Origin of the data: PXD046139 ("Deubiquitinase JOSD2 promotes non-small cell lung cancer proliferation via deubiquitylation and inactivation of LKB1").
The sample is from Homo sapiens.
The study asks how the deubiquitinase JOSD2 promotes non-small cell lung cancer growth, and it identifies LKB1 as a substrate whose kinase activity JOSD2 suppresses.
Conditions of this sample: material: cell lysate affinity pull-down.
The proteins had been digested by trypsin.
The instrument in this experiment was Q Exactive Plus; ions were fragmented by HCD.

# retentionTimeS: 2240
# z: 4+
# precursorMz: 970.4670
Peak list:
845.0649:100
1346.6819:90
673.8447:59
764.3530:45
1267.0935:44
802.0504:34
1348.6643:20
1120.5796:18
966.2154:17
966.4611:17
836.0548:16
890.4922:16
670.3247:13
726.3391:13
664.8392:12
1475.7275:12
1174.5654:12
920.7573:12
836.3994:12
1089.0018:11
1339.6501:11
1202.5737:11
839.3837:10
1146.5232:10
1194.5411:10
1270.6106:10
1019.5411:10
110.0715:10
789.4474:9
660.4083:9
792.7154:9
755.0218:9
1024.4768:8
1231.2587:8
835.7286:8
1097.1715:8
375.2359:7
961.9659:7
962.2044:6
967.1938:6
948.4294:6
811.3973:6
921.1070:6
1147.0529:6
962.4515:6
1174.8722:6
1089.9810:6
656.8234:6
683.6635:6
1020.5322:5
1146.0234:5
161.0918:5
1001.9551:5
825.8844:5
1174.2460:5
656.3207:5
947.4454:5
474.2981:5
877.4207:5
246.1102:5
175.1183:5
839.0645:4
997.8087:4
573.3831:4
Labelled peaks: 175.12 (y1 +R), 375.24 (y3 +SL), 474.30 (y4 +V), 573.38 (y5 +V), 660.41 (y6 +S), 789.45 (y7 +E), 890.49 (y8 +T), 1019.54 (y9 +E), 1120.58 (y10 +T), 1346.68 (y12 +PE), 673.84 (y12^2), 1475.73 (y13 +E), 1270.61 (y23^2), 1174.25 (y32^3), 246.11 (b3 +TSG), 1202.57 (b12), 1339.65 (b13 +H), 670.32 (b13^2), 1024.48 (b20^2), 1089.00 (b21^2 +E), 726.34 (b21^3), 1146.02 (b22^2 +N), 764.35 (b22^3), 802.05 (b23^3 +L), 1267.09 (b24^2 +E), 845.06 (b24^3), 877.42 (b25^3 +P), 664.84 (y12-H2O^2), 947.45 (b19-NH3^2), 161.09 (a2), 966.22 (parent-NH3^4), 110.07 (imm H), 966.46 (parent-NH3^4 isotope), 1146.52 (b22^2 isotope)
Shortlist:
1. TSGIGDSRPPSFHPNVSSSHENLEPETETESVVSLR	very strong
Modifications: none | Molecular formula: C163H256N48O62 | Calculated mass: 3877.8355 Da | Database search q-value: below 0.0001 | Protein match: Segment polarity protein dishevelled homolog DVL-2 (DVL2, O14641) | Position in protein: 125-160 | Species: Homo sapiens | Order not shown by the fragments: T1-G3, G5-F12, P14-H20, S34-L35